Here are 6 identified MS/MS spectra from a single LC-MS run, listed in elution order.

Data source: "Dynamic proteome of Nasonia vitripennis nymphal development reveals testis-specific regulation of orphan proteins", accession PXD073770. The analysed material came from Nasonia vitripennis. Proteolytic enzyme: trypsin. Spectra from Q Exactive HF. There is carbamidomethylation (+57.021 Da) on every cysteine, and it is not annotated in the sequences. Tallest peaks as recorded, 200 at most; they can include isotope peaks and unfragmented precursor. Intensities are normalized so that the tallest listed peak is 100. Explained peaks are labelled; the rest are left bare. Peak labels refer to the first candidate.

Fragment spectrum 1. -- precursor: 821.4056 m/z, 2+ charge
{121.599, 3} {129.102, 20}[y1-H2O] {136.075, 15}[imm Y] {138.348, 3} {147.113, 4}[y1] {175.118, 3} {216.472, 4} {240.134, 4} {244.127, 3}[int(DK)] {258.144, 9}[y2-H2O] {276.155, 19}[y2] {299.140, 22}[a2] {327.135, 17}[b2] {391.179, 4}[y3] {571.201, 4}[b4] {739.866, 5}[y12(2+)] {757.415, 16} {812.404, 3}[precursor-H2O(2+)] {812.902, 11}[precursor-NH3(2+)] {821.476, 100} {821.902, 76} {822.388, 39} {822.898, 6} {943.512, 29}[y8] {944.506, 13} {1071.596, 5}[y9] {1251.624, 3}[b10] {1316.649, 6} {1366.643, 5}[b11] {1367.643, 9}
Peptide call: YYEDKPVKEVDEK
Estimated confidence: 99%
Not ruled out: none close

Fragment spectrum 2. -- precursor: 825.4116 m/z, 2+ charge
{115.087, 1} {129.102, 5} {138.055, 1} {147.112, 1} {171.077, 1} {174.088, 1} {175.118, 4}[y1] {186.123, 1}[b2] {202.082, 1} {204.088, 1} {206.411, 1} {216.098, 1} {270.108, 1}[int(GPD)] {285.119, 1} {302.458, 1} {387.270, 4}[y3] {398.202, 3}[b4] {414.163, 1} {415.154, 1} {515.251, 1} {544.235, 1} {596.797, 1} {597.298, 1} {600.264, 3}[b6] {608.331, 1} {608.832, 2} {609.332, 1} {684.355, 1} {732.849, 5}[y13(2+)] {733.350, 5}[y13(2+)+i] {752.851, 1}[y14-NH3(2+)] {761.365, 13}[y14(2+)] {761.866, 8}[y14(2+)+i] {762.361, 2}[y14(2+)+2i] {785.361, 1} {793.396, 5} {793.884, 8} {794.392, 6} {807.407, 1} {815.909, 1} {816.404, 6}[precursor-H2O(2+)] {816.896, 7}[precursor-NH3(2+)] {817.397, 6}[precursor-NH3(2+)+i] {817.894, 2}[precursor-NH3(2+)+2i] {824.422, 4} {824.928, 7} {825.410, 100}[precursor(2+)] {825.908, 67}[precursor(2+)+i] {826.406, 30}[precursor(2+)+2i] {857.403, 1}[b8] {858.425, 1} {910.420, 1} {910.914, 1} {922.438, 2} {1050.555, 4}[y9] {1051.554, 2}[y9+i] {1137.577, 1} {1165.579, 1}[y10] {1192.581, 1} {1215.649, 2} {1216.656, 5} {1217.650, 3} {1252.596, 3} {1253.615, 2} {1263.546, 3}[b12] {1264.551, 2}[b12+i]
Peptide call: KGPDSDKEGFSDLVR
Estimated confidence: 99%
Not ruled out: none close

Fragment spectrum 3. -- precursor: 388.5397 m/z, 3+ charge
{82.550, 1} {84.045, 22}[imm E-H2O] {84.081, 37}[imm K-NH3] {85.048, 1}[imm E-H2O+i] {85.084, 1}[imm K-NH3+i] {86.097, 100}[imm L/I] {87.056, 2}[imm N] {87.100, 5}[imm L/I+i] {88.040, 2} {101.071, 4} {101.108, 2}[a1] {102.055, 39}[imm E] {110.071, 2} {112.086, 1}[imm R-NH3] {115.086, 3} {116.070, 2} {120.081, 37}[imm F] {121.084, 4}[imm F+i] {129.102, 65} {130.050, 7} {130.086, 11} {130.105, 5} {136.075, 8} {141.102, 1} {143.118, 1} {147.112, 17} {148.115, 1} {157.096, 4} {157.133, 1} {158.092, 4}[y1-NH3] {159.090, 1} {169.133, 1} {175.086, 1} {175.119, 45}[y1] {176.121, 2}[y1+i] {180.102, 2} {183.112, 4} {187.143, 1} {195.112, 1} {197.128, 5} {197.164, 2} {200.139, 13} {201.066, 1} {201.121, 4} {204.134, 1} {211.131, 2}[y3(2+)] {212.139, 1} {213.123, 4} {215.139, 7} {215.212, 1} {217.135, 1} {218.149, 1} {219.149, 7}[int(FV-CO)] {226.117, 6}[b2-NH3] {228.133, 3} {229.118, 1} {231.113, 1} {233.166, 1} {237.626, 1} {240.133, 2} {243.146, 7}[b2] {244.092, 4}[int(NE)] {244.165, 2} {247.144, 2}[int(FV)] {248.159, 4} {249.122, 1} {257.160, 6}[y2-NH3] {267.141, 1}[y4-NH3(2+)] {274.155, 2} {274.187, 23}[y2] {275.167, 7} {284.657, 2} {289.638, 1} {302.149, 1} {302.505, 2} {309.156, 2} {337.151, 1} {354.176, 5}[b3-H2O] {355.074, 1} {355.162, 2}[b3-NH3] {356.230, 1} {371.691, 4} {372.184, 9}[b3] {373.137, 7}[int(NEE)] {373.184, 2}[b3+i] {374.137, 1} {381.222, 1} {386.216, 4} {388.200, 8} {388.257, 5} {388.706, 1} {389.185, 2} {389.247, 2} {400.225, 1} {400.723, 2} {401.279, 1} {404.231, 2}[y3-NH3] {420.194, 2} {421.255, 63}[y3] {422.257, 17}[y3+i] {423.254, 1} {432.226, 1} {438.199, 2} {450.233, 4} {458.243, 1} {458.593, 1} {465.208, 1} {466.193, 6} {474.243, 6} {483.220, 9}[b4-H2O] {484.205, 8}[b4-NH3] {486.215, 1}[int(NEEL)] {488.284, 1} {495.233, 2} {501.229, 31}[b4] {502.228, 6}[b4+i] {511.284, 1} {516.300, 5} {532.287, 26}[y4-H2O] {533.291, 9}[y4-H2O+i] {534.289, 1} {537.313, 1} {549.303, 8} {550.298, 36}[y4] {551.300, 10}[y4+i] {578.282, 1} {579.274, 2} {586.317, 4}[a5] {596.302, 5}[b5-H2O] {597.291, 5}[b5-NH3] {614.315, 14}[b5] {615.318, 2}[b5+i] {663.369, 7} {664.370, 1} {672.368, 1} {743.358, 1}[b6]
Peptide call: KNEELEFVR
Estimated confidence: 99%
Not ruled out: none close

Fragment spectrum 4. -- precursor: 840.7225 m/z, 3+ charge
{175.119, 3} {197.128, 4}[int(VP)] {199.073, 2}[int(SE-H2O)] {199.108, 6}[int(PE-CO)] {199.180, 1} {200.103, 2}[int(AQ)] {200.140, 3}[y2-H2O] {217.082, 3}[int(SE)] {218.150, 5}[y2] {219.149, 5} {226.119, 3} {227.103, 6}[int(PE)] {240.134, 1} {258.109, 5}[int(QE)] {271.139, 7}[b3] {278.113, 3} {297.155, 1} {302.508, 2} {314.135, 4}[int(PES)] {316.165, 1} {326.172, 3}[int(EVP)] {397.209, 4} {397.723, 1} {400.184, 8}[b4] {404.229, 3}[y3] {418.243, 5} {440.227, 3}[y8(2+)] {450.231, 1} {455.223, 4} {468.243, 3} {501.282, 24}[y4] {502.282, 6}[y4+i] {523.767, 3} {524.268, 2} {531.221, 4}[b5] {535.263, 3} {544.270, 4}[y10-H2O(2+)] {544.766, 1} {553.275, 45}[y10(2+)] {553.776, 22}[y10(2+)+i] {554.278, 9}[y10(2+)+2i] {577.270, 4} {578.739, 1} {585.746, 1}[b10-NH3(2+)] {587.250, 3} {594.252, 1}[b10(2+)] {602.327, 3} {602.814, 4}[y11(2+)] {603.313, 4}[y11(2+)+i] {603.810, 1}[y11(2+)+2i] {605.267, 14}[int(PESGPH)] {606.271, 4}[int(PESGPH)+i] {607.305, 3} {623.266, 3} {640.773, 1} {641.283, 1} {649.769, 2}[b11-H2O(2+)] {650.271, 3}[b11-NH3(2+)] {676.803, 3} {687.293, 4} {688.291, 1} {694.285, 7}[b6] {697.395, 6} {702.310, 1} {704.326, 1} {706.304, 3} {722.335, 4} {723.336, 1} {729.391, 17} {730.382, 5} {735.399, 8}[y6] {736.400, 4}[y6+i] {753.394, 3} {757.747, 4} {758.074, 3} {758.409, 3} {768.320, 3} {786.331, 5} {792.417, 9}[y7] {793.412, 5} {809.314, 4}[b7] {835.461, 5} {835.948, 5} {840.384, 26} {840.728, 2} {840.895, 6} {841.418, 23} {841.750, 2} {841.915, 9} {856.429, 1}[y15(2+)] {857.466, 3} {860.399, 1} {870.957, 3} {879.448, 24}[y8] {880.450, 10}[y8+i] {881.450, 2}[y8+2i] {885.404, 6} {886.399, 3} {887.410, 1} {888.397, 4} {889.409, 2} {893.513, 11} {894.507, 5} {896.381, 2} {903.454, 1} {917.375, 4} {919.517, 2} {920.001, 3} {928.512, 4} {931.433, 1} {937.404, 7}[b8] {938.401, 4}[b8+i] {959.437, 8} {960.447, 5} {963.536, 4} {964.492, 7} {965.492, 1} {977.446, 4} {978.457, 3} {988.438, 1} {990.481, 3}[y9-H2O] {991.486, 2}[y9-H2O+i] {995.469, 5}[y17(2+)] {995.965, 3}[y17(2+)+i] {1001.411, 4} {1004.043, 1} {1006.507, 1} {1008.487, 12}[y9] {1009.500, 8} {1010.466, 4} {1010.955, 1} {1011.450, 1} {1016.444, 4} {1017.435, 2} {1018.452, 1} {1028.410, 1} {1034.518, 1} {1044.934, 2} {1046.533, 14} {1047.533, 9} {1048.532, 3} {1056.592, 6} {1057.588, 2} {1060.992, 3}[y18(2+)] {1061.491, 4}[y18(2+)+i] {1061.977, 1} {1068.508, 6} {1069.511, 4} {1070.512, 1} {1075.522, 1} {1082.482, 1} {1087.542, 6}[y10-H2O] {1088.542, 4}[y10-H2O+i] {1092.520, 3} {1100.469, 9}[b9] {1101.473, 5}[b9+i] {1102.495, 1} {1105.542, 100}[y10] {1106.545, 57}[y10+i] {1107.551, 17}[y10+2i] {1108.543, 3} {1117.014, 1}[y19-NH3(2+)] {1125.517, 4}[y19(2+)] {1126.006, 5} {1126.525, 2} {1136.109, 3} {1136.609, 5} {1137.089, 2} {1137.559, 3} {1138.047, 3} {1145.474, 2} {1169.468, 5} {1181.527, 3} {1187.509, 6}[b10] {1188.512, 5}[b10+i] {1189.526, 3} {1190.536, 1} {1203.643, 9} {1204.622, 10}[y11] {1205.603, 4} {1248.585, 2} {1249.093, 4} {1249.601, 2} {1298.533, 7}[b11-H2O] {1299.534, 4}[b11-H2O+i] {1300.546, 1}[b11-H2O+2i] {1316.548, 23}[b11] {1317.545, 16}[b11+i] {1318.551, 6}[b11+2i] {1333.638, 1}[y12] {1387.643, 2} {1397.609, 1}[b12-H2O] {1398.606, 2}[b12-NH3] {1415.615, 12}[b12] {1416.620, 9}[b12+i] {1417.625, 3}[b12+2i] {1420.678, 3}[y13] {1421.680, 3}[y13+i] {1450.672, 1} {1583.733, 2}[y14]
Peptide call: AAQEMYDKYSEVPESGPHPWAK
Estimated confidence: 99%
Not ruled out: none close

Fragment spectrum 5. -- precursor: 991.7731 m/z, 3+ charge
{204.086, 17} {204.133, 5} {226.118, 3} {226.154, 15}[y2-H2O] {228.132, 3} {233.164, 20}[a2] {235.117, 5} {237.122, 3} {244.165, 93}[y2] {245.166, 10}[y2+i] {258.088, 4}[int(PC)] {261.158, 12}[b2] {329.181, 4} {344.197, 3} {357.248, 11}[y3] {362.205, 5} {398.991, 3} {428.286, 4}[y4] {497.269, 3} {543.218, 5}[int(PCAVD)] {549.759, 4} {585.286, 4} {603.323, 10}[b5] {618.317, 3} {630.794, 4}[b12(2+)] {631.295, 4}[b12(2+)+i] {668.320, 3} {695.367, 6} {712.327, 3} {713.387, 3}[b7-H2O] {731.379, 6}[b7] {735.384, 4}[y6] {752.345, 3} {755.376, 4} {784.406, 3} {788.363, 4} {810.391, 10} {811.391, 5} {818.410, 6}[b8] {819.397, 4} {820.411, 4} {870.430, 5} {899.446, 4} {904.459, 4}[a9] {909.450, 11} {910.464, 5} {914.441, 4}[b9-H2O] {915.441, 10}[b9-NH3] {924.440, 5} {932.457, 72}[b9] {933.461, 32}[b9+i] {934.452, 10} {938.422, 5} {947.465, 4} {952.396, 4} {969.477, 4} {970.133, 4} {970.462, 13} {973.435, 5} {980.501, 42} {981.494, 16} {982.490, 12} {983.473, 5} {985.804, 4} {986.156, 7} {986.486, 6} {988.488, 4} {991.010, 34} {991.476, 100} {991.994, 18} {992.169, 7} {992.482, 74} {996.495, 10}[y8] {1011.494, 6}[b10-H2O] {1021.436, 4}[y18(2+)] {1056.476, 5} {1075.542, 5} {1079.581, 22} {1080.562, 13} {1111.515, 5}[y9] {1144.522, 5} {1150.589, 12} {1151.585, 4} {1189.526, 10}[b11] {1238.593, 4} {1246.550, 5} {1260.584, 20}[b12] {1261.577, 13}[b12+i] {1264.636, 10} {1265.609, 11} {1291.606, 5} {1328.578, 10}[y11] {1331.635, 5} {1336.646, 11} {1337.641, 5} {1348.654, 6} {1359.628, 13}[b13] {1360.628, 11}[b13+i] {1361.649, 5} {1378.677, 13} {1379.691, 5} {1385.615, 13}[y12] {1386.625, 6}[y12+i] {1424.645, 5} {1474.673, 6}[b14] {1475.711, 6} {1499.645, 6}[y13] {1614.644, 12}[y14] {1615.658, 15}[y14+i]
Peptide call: IFRADGASNPCAVDNGGCDNFCFAIPK
Estimated confidence: 99%
Not ruled out: none close

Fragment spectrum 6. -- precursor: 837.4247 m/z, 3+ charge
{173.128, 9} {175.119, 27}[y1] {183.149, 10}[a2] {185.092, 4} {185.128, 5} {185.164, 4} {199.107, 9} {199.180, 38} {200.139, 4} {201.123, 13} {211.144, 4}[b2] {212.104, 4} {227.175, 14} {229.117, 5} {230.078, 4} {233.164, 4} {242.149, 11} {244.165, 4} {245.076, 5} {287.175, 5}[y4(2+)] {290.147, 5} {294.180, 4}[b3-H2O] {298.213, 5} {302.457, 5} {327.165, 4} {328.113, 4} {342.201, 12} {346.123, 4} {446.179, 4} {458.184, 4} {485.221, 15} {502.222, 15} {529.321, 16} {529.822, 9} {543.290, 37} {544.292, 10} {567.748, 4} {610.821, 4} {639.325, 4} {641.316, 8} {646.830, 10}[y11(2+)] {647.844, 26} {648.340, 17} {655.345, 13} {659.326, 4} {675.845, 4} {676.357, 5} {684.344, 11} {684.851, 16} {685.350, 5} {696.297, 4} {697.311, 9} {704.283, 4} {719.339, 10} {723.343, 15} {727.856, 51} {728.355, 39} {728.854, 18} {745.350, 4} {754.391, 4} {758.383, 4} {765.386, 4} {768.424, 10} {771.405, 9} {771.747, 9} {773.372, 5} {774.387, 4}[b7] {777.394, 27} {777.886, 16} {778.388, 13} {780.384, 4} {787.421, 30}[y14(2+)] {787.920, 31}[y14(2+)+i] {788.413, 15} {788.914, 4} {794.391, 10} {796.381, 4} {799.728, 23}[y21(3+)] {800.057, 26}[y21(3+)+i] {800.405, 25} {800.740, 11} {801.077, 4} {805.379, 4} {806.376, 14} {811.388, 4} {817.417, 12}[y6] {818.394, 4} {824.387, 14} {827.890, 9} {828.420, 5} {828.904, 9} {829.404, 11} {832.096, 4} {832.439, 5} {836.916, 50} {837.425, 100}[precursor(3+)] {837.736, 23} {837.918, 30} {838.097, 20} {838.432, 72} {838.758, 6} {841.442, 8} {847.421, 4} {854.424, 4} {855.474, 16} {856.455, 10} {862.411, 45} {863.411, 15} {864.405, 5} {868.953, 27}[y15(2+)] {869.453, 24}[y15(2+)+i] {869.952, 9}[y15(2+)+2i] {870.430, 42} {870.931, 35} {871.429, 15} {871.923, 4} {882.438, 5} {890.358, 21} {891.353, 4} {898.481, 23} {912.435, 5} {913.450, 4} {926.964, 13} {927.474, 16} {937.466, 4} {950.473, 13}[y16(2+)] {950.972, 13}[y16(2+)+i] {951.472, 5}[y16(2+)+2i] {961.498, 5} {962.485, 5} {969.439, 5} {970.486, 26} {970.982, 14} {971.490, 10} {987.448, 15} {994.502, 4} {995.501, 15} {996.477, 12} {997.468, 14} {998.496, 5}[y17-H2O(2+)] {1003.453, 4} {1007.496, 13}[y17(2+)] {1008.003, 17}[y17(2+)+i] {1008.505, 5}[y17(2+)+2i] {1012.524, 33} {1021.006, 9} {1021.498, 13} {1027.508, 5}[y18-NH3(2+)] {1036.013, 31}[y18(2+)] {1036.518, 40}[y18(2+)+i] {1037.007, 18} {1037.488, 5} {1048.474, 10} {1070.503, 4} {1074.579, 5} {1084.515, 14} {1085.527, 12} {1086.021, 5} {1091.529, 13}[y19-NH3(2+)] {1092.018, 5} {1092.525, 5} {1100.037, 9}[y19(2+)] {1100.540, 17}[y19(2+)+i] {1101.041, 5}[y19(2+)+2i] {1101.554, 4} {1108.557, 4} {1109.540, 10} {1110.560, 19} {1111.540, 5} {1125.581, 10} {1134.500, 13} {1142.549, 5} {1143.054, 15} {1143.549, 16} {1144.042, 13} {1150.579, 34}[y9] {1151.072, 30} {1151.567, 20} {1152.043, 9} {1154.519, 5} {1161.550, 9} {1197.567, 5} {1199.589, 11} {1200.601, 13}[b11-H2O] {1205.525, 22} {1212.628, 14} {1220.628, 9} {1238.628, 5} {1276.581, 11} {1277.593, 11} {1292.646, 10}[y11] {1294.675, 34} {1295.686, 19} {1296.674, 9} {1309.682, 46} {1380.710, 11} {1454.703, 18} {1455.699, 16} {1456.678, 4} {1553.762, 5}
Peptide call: IPTQGNYYPLAAAGYIEDERIR
Estimated confidence: 99%
Not ruled out: none close
Probable second peptide in the scan: LLDETSLWVCPINDSPKPPSSR, 3+, precursor 837.76. Ions: b2 = 227.18 | b3 = 342.20 | y5 = 543.29 | y9 = 970.49 | y12 = 1294.68 | y13 = 1454.70 | y14 = 1553.76